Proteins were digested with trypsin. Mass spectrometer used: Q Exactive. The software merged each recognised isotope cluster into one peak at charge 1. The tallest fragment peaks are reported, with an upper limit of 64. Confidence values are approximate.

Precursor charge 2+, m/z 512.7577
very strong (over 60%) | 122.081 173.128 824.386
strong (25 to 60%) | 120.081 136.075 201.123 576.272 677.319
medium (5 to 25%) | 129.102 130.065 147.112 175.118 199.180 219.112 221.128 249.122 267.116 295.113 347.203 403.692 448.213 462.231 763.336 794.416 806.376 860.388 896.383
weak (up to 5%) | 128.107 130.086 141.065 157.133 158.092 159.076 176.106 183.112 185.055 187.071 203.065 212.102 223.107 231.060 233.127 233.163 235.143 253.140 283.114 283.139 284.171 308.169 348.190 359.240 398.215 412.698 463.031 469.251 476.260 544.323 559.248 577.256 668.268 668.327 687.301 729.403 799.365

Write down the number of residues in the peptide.
The peptide is 9 residues long.

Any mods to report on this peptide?
No, there is none to report.

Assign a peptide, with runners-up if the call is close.
- SLFTNDATR | 0.99

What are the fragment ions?
- 120.081: Imm-F
- 158.092: y_1-NH3
- 159.076: internal DA-CO
- 173.128: a_2
- 175.118: y_1
- 183.112: b_2-H2O
- 187.071: internal DA
- 201.123: b_2
- 221.128: internal FT-CO
- 223.107: y_4-NH3++
- 249.122: internal FT
- 347.203: y_3
- 348.190: b_3
- 403.692: y_7-H2O++
- 412.698: y_7++
- 462.231: y_4
- 559.248: y_5-NH3
- 576.272: y_5
- 677.319: y_6
- 806.376: y_7-H2O
- 824.386: y_7

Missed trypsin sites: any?
No missed cleavages.

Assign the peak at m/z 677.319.
Peak at m/z 677.319, assigned y_6: the last 6 residues (TNDATR), charge 1+.

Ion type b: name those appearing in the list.
b2 and b3.

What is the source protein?
ARM repeat superfamily protein (At5g06120, F4K2C1), residues 286 to 294; the same sequence is also encoded elsewhere (other genes: 2).